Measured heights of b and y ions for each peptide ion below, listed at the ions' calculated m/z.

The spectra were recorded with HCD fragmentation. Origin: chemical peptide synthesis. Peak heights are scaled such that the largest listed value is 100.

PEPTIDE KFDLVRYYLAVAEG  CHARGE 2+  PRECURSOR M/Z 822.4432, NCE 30
(276.119,22.0) = y3|(276.171,10.0) = b2|(391.198,14.0) = b3|(446.225,9.0) = y5|(461.761,2.0) = b7^2+|(504.282,5.0) = b4
(543.293,33.0) = b8^2+|(559.309,4.0) = y6|(599.835,100.0) = b9^2+|(603.350,6.0) = b5|(627.348,2.0) = y11^2+|(684.887,73.0) = b11^2+
(759.451,9.0) = b6|(922.515,5.0) = b7|(1041.536,9.0) = y9|(1085.578,18.0) = b8|(1140.605,7.0) = y10|(1198.662,42.0) = b9
(1253.689,10.0) = y11|(1368.767,48.0) = b11|(1515.784,14.0) = y13

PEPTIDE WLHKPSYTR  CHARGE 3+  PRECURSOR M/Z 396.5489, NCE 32
(175.119,11.0) = y1|(276.167,11.0) = y2|(312.161,6.0) = y5^2+|(376.208,3.0) = y6^2+|(437.230,4.0) = b3|(439.230,13.0) = y3
(444.738,8.0) = y7^2+|(501.280,2.0) = y8^2+|(526.262,21.0) = y4|(623.315,100.0) = y5|(751.410,19.0) = y6

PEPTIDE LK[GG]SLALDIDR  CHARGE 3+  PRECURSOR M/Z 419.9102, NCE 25
(175.119,11.0) = y1|(202.119,2.0) = y3^2+|(259.632,3.0) = y4^2+|(290.146,19.0) = y2|(314.195,2.0) = b5^2+|(316.174,9.0) = y5^2+
(356.229,3.0) = b2|(403.230,40.0) = y3|(443.261,4.0) = b3|(518.257,100.0) = y4|(556.345,11.0) = b4|(627.382,53.0) = b5
(631.341,24.0) = y5|(702.378,5.0) = y6|(740.466,3.0) = b6|(855.493,2.0) = b7

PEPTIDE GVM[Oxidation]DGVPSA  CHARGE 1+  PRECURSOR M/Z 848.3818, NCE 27
(157.097,1.0) = b2|(274.140,37.0) = y3|(304.133,13.0) = b3|(373.208,3.0) = y4|(419.159,31.0) = b4|(476.181,39.0) = b5
(575.249,100.0) = b6|(672.302,3.0) = b7|(759.334,2.0) = b8

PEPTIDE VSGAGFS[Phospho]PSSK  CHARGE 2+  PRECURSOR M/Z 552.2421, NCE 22
(147.113,10.0) = y1|(187.108,61.0) = b2|(244.129,11.0) = b3|(315.166,23.0) = b4|(372.188,6.0) = b5|(395.163,4.0) = y7^2+
(418.230,15.0) = y4|(430.681,6.0) = y8^2+|(459.192,28.0) = y9^2+|(502.708,38.0) = y10^2+|(519.256,7.0) = b6|(585.228,18.0) = y5
(732.296,18.0) = y6|(789.318,71.0) = y7|(917.376,100.0) = y9|(1004.408,57.0) = y10

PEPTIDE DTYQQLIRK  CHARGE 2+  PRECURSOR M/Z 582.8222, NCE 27
(147.113,100.0) = y1|(217.082,42.3) = b2|(303.214,65.4) = y2|(380.145,11.5) = b3|(393.253,23.1) = y6^2+|(416.298,38.5) = y3
(474.785,96.1) = y7^2+|(508.204,30.8) = b4|(525.309,100.0) = y8^2+|(529.382,30.8) = y4|(636.262,15.4) = b5|(749.346,26.9) = b6
(785.499,76.9) = y6|(948.562,46.1) = y7

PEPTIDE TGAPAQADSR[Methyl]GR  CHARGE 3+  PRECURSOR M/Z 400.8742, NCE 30
(159.076,38.0) = b2|(230.114,6.0) = b3|(245.148,34.0) = y4^2+|(302.662,1.0) = y5^2+|(338.180,3.0) = y6^2+|(402.210,13.0) = y7^2+
(437.728,38.0) = y8^2+|(486.254,100.0) = y9^2+|(489.289,4.0) = y4|(521.773,13.0) = y10^2+|(550.284,24.0) = y11^2+|(675.353,1.0) = y6
(803.412,1.0) = y7